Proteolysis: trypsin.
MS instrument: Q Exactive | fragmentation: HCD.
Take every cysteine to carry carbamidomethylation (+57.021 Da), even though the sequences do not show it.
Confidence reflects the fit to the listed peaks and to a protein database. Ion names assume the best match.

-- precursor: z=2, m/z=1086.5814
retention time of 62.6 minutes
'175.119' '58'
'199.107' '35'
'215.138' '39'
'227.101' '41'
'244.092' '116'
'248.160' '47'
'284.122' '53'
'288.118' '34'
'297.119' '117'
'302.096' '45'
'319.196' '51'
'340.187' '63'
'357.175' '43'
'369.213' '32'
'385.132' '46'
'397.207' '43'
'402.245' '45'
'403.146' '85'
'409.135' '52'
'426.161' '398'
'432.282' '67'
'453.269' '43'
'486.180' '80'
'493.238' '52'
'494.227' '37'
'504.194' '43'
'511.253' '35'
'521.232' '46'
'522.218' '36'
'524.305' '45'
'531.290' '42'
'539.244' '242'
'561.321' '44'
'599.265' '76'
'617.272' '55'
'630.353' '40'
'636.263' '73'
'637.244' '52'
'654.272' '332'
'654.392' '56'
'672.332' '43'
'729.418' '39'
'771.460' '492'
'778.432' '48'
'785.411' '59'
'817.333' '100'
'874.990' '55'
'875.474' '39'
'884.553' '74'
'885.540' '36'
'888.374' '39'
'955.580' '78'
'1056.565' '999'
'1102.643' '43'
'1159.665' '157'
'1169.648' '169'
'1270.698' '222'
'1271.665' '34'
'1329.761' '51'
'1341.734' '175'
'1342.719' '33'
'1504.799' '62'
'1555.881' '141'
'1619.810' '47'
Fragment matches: 248.16 y2 | 319.20 y3 | 432.28 y4 | 561.32 y5 | 771.46 y7 | 884.55 y8 | 955.58 y9 | 1102.64 y10 | 1159.67 y11 | 1329.76 y13 | 1555.88 y15 | 778.43 y15^2 | 215.14 b2 | 617.27 b6 | 599.27 b6-H2O | 284.12 PEG internal | 288.12 GET internal | 302.10 DGE internal | 340.19 PIE internal | 357.18 EGLG internal | 397.21 PEGL internal | 403.15 TDGE internal | 453.27 IPIE internal | 524.31 PIELA internal
Best match: ITDGETPEGLGFAIPIELATK
P(correct): 99%
Mods: none
Error: +5.6 ppm
Share of listed intensity explained: 31%
Backbone bonds with an ion: 12 of 20
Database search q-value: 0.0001
Measured neutral mass: 2171.148 Da
Stretches of unproven order: I1-T2, D3-T6, P7-E8, G9-L10, P15-I16, T20-K21